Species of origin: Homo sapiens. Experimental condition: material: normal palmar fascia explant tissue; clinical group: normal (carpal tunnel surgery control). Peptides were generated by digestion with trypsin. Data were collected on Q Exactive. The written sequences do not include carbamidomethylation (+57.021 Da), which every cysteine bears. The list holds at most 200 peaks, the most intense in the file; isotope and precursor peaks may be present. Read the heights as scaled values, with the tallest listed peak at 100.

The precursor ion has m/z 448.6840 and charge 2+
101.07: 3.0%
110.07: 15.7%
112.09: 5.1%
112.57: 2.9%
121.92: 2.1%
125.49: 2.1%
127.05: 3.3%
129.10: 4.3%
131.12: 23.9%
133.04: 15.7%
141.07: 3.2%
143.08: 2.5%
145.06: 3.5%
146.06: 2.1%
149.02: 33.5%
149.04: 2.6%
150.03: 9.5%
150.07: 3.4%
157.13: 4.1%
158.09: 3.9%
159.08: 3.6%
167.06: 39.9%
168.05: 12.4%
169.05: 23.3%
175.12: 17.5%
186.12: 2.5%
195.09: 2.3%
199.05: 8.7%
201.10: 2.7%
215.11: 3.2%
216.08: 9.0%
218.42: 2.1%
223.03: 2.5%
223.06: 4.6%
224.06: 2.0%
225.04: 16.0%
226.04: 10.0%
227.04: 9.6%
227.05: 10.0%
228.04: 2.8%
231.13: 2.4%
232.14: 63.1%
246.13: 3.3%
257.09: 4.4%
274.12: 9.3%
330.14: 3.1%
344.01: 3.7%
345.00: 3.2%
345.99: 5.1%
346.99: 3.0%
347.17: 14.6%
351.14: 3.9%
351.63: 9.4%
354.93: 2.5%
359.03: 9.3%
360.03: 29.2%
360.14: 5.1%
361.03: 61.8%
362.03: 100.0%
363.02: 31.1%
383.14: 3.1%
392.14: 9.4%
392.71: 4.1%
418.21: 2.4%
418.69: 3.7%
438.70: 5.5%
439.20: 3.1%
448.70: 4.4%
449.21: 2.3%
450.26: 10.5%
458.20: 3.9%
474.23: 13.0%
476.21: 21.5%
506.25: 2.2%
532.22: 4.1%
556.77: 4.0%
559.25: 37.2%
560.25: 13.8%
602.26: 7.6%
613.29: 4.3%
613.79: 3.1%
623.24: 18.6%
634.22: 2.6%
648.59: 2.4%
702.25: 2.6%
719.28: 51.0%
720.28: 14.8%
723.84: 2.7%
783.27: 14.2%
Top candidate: ICM[Oxidation]EDGR
Match confidence: 99%
Bonds covered: 6 of 6 | Protein: Sushi repeat-containing protein SRPX2 (SRPX2, O60687) | Residues: 162-168 | Residues the ladder does not order: none
Ions assigned:
m/z 112.09: immonium R-NH3
m/z 133.04: immonium C(cam)
m/z 158.09: y1-NH3
m/z 175.12: y1
m/z 215.11: y2-NH3
m/z 232.14: y2
m/z 246.13: a2
m/z 274.12: b2
m/z 330.14: y3-NH3
m/z 347.17: y3
m/z 360.14: y6-CH4SO^2
m/z 383.14: y6-H2O^2
m/z 392.14: y6^2
m/z 458.20: y4-H2O
m/z 476.21: y4
m/z 559.25: y5-CH4SO
m/z 560.25: y5-CH4SO M+1
m/z 623.24: y5
m/z 719.28: y6-CH4SO
m/z 720.28: y6-CH4SO M+1
m/z 783.27: y6